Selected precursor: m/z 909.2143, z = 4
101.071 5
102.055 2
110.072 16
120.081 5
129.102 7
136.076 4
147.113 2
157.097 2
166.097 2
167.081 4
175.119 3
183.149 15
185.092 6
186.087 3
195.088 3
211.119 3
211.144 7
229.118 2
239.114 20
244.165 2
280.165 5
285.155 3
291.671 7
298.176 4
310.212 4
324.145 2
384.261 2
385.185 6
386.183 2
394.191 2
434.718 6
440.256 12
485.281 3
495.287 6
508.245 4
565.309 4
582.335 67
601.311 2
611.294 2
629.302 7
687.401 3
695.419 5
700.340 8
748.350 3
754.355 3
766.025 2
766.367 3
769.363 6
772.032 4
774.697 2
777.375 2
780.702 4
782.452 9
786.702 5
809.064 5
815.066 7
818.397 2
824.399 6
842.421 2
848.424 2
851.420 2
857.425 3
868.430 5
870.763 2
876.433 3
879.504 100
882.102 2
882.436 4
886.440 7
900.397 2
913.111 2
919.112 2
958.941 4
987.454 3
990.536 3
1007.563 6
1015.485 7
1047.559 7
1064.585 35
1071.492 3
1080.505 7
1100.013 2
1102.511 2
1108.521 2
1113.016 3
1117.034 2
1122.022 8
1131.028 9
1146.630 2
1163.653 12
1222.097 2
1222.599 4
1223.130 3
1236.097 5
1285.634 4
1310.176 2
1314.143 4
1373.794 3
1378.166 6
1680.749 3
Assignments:
  175.119 y1 +R
  485.281 y5
  582.335 y6 +P
  291.671 y6++
  695.419 y7 +I
  782.452 y8 +S
  879.504 y9 +P
  440.256 y9++
  1007.563 y10 +Q
  1064.585 y11 +G
  1163.653 y12 +V
  1373.794 y14 +PI
  687.401 y14++
  1310.176 y26++
  239.114 b2 +HT
  386.183 b3 +F
  629.302 b6 +SGV
  700.340 b7 +A
  394.191 b8++ +S
  886.440 b9 +V
  1015.485 b10 +E
  508.245 b10++
  1102.511 b11 +S
  1680.749 b17
  958.941 b19++ +HV
  987.454 b20++ +G
  1080.505 b21++ +K(cm)
  1131.028 b22++ +T
  754.355 b22+++
  786.702 b23+++ +P
  1236.097 b24++ +I
  824.399 b24+++
  1285.634 b25++ +V
  857.425 b25+++
  1314.143 b26++ +G
  876.433 b26+++
  1378.166 b27++ +Q
  919.112 b27+++
  565.309 y6-NH3
  990.536 y10-NH3
  1047.559 y11-NH3
  1146.630 y12-NH3
  611.294 b6-H2O
  769.363 b8-H2O
  385.185 b8-H2O++
  868.430 b9-H2O
  434.718 b9-H2O++
  900.397 b18-H2O++
  1071.492 b21-H2O++
  1122.022 b22-H2O++
  211.119 a2
  601.311 a6
  129.102 internal GV-CO
  157.097 internal GV
  167.081 internal PS-H2O
  183.149 internal PI-CO
  185.092 internal PS
  186.087 internal GQ
  211.144 internal PI
  229.118 internal VE
  280.165 internal PSI-H2O
  285.155 internal VGQ
  298.176 internal PSI
  310.212 internal PIV
  101.071 imm(Q)
  102.055 imm(E)
  110.072 imm(H)
  120.081 imm(F)
Likeliest peptide: HTFSGVASVESSSGEAFHVGK(cm)TPIVGQPSIPGGPVR
Confidence: 75%

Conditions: Organisms in this study: Homo sapiens and Mycobacterium tuberculosis H37Rv. Proof-of-concept study testing whether pulmonary tuberculosis can be diagnosed from exhaled breath condensate (EBC) by detecting Mycobacterium tuberculosis lipids, lipoarabinomannan and proteins. Label-free proteomics compared individual EBCs from smear-positive adult TB patients and culture- or smear-positive children with healthy adults, healthy children and adults with bacterial pneumonia, and followed some children during anti-TB treatment. Conditions of this sample: material: exhaled breath condensate; extract: total protein, trypsin digest. Proteins were digested with trypsin. These spectra were measured on Q Exactive HF-X.